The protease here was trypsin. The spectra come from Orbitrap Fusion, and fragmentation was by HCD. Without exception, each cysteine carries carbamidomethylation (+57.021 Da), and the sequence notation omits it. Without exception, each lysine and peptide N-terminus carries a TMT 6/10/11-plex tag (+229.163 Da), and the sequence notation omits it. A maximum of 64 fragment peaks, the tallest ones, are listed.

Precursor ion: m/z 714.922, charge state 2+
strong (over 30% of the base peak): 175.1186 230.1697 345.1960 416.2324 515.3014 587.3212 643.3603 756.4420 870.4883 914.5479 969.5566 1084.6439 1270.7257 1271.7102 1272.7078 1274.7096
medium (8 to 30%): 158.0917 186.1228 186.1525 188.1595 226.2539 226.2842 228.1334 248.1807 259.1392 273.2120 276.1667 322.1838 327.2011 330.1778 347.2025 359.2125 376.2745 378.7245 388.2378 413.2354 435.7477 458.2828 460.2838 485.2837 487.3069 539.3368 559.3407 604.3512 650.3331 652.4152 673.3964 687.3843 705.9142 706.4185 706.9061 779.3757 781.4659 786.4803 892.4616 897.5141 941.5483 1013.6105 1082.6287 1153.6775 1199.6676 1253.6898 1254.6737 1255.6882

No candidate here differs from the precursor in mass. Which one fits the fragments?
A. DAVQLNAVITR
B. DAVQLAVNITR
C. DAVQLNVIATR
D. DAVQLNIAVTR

DAVQLNVIATR, candidate C. Matches (b and y ions) = 14 for A, 13 for B, 18 for C and 14 for D.

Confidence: very strong, 99%
Ion assignments:
  643.3603 b4+
  230.1697 whole tag
  175.1186 y1+
  870.4883 b6+
  1084.6439 y10+
  345.1960 b1+
  515.3014 b3+
  416.2324 b2+
  969.5566 b7+
  756.4420 b5+
  914.5479 y8+
  388.2378 a2+
  1013.6105 y9+
  228.1334 int(VQ)
  259.1392 y2-NH3+
  786.4803 y7+
  330.1778 y3-NH3+
  673.3964 y6+
  487.3069 a3+
  347.2025 y3+
  158.0917 y1-NH3+
  327.2011 int(LNV)
  276.1667 y2+
  460.2838 y4+
  705.9142 p-H2O++
  1153.6775 b9+
  897.5141 y8-NH3+
  1082.6287 b8+